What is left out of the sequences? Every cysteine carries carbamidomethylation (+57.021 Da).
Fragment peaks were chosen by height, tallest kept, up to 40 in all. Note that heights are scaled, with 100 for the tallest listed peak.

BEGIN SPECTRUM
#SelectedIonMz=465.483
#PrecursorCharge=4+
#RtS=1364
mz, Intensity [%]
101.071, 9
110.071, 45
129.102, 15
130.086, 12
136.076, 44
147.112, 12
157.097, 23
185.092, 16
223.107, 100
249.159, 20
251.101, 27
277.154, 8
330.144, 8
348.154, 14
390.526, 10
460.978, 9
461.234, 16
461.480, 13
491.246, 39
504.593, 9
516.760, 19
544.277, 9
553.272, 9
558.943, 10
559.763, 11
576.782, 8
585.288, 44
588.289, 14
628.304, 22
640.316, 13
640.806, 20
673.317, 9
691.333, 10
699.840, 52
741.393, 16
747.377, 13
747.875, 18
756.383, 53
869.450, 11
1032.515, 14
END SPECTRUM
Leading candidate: PSYLTQHYQLHSQEK
Confidence in the match: 0.99
Competing matches: none found
Modified residues: none
Explained intensity: 96%
Bonds covered: 10 of 14
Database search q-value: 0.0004
Measured neutral mass: 1857.903 Da
Order not shown by the fragments: P1-S2, T5-Q6, S12-E14
Matched peaks: y1+ +K = 147.112, y4+ +SQE = 491.246, y5+ +H = 628.304, y6+ +L = 741.393, y7+ +Q = 869.450, y8+ +Y = 1032.515, y8++ = 516.760, y9++ +H = 585.288, y9+++ = 390.526, y11++ +TQ = 699.840, y12++ +L = 756.383, y12+++ = 504.593, y13+++ +Y = 558.943, b2+ +PS = 185.092, b3+ +Y = 348.154, b4+ +L = 461.234, b9++ = 559.763, y1-H2O+ = 129.102, y1-NH3+ = 130.086, y9-NH3++ = 576.782, y10-H2O++ = 640.316, y10-NH3++ = 640.806, y11-NH3++ = 691.333, y12-H2O++ = 747.377, y12-NH3++ = 747.875, b3-H2O+ = 330.144, b5-H2O+ = 544.277, b6-NH3+ = 673.317, a2+ = 157.097, parent-H2O++++ = 460.978, int SY-CO = 223.107, int YL-CO = 249.159, int SY = 251.101, int YL = 277.154, Imm-Q = 101.071, Imm-H = 110.071, Imm-Y = 136.076

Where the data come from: Data were collected with HCD fragmentation on Orbitrap Fusion ETD. Origin: chemical peptide synthesis.